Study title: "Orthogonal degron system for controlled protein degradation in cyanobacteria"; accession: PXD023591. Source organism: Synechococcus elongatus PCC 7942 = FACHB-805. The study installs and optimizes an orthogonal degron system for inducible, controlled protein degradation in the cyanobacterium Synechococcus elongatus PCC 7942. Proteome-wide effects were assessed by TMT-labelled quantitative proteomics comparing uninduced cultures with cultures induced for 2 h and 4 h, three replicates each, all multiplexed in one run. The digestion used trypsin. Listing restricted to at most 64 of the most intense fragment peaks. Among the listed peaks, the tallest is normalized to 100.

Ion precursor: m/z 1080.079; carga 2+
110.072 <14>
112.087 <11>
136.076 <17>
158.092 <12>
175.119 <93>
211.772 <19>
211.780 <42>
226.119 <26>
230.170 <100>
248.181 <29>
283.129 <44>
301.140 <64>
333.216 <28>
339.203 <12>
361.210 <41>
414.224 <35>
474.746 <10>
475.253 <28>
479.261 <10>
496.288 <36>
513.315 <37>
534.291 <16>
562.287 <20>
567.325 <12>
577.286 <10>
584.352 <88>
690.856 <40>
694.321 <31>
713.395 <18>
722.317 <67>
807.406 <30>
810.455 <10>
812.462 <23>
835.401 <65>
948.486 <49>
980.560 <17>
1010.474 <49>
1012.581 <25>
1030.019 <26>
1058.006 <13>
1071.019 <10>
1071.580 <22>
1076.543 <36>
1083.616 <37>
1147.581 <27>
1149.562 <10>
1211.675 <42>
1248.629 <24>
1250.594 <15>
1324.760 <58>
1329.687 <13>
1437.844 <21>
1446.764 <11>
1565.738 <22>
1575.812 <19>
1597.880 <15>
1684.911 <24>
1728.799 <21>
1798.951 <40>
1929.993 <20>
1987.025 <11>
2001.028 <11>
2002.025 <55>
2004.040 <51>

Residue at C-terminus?
Arginine (R)

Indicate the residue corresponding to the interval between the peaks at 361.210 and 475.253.
The gap amounts to 114.043; the matching residue is asparagine (N) at residue mass 114.043.

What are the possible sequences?
[TMT6plex]-MNSC[Carbamidomethyl]ILQATVVEAPQLR, very strong

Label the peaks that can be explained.
112.09 [Imm-R-17] | 158.09 [y1-17] | 175.12 [y1] | 226.12 [internal PQ] | 230.17 [tag ion] | 333.22 [a1] | 339.20 [internal PQL] | 361.21 [b1] | 475.25 [b2] | 496.29 [y4-17] | 513.32 [y4] | 534.29 [a3] | 562.29 [b3] | 567.33 [y5-17] | 584.35 [y5] | 694.32 [a4] | 713.40 [y6] | 722.32 [b4] | 807.41 [a5] | 812.46 [y7] | 835.40 [b5] | 948.49 [b6] | 1012.58 [y9] | 1076.54 [b7] | 1083.62 [y10] | 1147.58 [b8] | 1211.68 [y11] | 1248.63 [b9] | 1324.76 [y12] | 1329.69 [b10-18] | 1437.84 [y13] | 1446.76 [b11] | 1575.81 [b12] | 1597.88 [y14] | 1684.91 [y15] | 1798.95 [y16]